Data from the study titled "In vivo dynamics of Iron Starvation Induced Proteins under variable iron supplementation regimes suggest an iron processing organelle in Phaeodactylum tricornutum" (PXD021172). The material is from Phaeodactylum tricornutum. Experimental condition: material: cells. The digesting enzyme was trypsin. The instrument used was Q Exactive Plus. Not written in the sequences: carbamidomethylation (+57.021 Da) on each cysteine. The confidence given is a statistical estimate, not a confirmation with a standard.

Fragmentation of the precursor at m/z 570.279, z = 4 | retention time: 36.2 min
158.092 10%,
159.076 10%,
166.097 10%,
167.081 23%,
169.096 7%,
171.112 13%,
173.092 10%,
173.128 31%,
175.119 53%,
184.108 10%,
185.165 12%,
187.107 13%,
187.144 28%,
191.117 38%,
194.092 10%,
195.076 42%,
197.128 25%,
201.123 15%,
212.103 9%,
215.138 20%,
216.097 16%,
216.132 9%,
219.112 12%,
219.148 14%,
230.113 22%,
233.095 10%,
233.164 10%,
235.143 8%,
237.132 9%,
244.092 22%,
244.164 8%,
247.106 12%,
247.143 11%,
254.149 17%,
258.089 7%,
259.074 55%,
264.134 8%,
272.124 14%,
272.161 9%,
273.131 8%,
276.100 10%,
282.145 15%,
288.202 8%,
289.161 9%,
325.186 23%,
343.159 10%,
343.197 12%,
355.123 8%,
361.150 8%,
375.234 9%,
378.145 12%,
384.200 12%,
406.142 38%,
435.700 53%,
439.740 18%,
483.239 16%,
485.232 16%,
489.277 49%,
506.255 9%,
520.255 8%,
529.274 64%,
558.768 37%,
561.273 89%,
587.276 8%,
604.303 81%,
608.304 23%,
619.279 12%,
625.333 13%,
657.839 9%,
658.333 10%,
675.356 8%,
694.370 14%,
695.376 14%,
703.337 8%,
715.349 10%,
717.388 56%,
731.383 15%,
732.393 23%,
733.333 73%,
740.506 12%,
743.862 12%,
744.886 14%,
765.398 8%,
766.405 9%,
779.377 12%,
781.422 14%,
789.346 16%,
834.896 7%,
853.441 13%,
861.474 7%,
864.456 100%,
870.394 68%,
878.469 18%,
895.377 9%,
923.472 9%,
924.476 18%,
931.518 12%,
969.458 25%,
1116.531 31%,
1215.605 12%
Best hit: ITQYSQAGDVVFVHYSGHGGR (prob. 0.99)
Elemental formula: C101H148N30O31; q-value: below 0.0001; Species: Phaeodactylum tricornutum
Fragment assignments: 175.119 (y1), 289.161 (y3), 483.239 (y5), 733.333 (y7), 870.394 (y8), 435.700 (y8++), 969.458 (y9), 485.232 (y9++), 1116.531 (y10), 558.768 (y10++), 1215.605 (y11), 608.304 (y11++), 657.839 (y12++), 715.349 (y13++), 743.862 (y14++), 779.377 (y15++), 215.138 (b2), 343.197 (b3), 506.255 (b4), 158.092 (y1-NH3), 834.896 (y16-NH3++), 197.128 (b2-H2O), 325.186 (b3-H2O), 703.337 (b6-H2O), 187.144 (a2), 244.092 (internal AGD), 272.124 (internal GDV), 343.159 (internal AGDV), 384.200 (internal FVH)